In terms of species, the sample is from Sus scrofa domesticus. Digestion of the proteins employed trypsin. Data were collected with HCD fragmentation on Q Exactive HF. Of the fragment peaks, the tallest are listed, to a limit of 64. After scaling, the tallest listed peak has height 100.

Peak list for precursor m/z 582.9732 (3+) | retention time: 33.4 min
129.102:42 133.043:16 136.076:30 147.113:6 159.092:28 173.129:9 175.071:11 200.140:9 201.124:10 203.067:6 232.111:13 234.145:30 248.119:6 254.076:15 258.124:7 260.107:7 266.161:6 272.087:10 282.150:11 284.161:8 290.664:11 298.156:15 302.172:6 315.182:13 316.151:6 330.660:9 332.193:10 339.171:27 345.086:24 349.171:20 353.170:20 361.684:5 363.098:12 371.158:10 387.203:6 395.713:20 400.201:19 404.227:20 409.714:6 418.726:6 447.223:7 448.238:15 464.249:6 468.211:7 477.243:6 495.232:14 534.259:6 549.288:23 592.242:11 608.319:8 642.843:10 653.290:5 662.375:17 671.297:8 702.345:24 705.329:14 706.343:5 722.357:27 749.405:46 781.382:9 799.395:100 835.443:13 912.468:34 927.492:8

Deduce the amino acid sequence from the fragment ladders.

The precursor ion (m/z 582.9732, charge 3+) has a neutral mass of 1745.898 Da.

y ions read from the C-terminal end; the starting point is water plus a proton (19.018):
y1 147.113: +128.095 = K
y2 234.145: +87.032 = S
y3 349.171: +115.026 = D
y4 448.238: +99.067 = V
y5 549.288: +101.050 = T
y6 662.375: +113.087 = L/I
y7 749.405: +87.030 = S
y8 912.468: +163.063 = Y
From the final y ion to the full peptide (MH+): 834.44 = a gap, not read here

The b series is read from the N-terminus and starts from a proton (1.007):
b2 266.161: +265.154 = a gap that may be H + K (this step gives no order)
b4 495.232: +229.071 = a gap that may be D + N (this step gives no order)
b5 608.319: +113.087 = L/I
b6 722.357: +114.038 = N
b7 835.443: +113.086 = L/I

These singly charged ions give only part of the sequence: [gap 265.154][gap 229.071]LNLYSLTVDSK. Each L may be isoleucine.

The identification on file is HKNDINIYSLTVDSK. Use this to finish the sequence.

265.154 = HK (calculated 265.154)
229.071 = ND (calculated 229.070)
Total: 1745.895 Da calculated, 1745.898 Da from the precursor.

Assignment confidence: secure
What each peak is:
129.102 → y1-H2O
136.076 → immonium Y
147.113 → y1
234.145 → y2
248.119 → b4^2+
266.161 → b2
284.161 → internal SLT-H2O
302.172 → internal SLT
316.151 → internal TVD
349.171 → y3
353.170 → b6-NH3^2+
361.684 → b6^2+
409.714 → b7-NH3^2+
448.238 → y4
495.232 → b4
549.288 → y5
608.319 → b5
662.375 → y6
705.329 → b6-NH3
722.357 → b6
749.405 → y7
835.443 → b7
912.468 → y8